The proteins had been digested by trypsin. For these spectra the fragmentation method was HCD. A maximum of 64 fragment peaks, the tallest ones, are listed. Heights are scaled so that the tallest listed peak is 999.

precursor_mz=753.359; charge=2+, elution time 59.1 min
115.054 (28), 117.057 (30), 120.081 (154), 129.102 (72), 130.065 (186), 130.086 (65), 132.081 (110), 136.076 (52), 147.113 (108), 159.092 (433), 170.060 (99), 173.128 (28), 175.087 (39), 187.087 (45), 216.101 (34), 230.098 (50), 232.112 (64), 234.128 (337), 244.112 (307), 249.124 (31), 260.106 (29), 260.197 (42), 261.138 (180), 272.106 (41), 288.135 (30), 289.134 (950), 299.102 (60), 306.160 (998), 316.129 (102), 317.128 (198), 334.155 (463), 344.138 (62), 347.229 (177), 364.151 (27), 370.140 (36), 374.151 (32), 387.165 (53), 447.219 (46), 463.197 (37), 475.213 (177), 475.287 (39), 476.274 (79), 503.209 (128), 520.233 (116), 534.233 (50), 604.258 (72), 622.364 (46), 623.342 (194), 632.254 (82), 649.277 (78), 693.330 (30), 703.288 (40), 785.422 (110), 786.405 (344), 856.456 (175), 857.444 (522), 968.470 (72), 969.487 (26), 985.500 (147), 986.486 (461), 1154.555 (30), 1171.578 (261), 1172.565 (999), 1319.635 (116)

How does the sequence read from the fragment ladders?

Neutral mass 1504.703 Da (precursor m/z 753.359, 2+).

y series read C-terminus first; origin at water plus a proton (19.018):
y1 147.113: +128.095 = K
y2 260.197: +113.084 = L/I
y3 347.229: +87.032 = S
y4 476.274: +129.045 = maybe E
y5 623.342: +147.068 = F
y6 786.405: +163.063 = Y
y7 857.444: +71.039 = A
y8 986.486: +129.042 = E
y9 1172.565: +186.079 = W
y10 1319.635: +147.070 = F
How far from the last y ion to MH+? 186.08 = W

b series, N-terminal residue first, counted from a proton (1.007):
b2 334.155: +333.148 = possibly F + W
b3 520.233: +186.078 = W
b4 649.277: +129.044 = E

Reading, N- to C-terminus: WFWEAYF<gap 129.045>SLK (unresolved stretches are given as masses). Leu and Ile weigh the same, so both are written L.

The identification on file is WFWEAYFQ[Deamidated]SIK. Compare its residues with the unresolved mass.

Gap 129.045 -> Q[Deamidated] (129.043)
Whole peptide: calculated 1504.703 Da, measured 1504.703.

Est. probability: 99%
Identified fragments: y(1) (147.11) | y(2) (260.20) | y(3) (347.23) | y(4) (476.27) | y(5) (623.34) | y(6) (786.41) | y(7) (857.44) | y(8) (986.49) | y(9) (1172.57) | y(10) (1319.64) | b(2) (334.16) | b(3) (520.23) | b(4) (649.28) | y(1)-H2O (129.10) | y(1)-NH3 (130.09) | y(8)-H2O (968.47) | y(9)-H2O (1154.56) | a(2) (306.16) | internal WE-CO (288.14) | internal WE (316.13) | internal EAY (364.15) | internal WEA (387.17) | internal FWE (463.20) | internal FWEA (534.23) | imm(F) (120.08) | imm(Y) (136.08) | imm(W) (159.09)